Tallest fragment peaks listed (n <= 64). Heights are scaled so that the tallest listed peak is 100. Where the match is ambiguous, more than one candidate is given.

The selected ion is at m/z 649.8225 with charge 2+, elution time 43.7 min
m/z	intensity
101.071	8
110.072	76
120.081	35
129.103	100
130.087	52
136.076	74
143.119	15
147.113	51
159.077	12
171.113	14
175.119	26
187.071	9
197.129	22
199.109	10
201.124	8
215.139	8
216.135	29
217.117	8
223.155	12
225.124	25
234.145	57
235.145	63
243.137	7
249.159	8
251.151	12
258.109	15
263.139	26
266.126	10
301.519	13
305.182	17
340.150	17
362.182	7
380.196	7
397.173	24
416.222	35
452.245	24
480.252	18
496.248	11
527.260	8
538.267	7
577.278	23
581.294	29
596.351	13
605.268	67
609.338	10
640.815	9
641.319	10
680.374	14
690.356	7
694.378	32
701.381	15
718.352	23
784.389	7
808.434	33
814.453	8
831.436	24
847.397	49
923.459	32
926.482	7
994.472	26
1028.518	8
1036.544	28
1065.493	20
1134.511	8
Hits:
#1 [-17.0265]-QLDGAHIEFASK (99%)
Molecular formula: C58H87N15O19
Bond coverage: 10 of 11
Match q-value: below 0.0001
Neutral mass: 1297.630 Da
Fragment assignments: y1-H2O 129.103; imm. H 110.072; b6 605.268; y2 234.145; y1-NH3 130.087; y1 147.113; b8 847.397; imm. F 120.081; y7^2 416.222; y6 694.378; y5 581.294; y2-H2O 216.135; b9 994.472; b2 225.124; y7 831.436; b4 397.173; b7 718.352; a6 577.278; a2 197.129; b10 1065.493; y9^2 480.252; y3 305.182; b3 340.150; int. HI-CO 223.155; int. HI 251.151; int. AS 159.077; p-H2O^2 13C 641.319; int. GAH 266.126; p-H2O^2 640.815; imm. Q 101.071; int. IE-CO 215.139; int. HIEF 527.260; y2-NH3 217.117; a7 690.356; int. HIE-H2O 362.182; int. IE 243.137; int. HIE 380.196

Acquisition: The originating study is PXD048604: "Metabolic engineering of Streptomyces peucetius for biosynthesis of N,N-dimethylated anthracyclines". The sample was taken from Streptomyces peucetius subsp. caesius. Protein digestion was performed with trypsin. Mass spectrometer: Q Exactive HF. Fragmentation method: HCD.